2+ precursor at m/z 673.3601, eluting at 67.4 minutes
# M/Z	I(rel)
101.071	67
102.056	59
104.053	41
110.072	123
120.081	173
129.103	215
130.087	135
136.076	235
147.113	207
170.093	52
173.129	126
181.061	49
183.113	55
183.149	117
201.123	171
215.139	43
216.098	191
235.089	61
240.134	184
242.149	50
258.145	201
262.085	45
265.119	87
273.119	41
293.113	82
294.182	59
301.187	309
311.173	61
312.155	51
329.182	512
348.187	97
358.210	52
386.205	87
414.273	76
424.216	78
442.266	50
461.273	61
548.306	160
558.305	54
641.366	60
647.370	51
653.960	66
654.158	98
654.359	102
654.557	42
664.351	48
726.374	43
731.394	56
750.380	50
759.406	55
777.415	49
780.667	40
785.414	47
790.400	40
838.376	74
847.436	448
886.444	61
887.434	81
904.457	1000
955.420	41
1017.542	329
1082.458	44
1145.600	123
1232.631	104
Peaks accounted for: 147.113: y1, 348.187: y3, 461.273: y4, 548.306: y5, 647.370: y6, 750.380: y7, 847.436: y8, 904.457: y9, 1017.542: y10, 1145.600: y12, 1232.631: y13, 201.123: b2, 258.145: b3, 329.182: b4, 442.266: b5, 129.103: y1-H2O, 130.087: y1-NH3, 886.444: y9-H2O, 887.434: y9-NH3, 183.113: b2-H2O, 240.134: b3-H2O, 311.173: b4-H2O, 173.129: a2, 301.187: a4, 414.273: a5, 664.351: prec-H2O^2+, 216.098: int(SGA), 242.149: int(GAI)
Matches:
1) ISGAIGPCVSLNSK (firm)
Modified residues: none
Monoisotopic mass: 1344.7071 Da
Precursor mass error: -1.1 ppm
Matched intensity: 67%
From protein: Protein transport protein Sec23A (Sec23a, Q01405)
Protein positions: 416-429
Stretches of unproven order: N12-S13

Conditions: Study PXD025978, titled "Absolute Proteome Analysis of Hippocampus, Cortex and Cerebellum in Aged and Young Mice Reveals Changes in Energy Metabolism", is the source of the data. Source species: Mus musculus. Peptides were produced with trypsin as the protease. Setup: Q Exactive HF, HCD.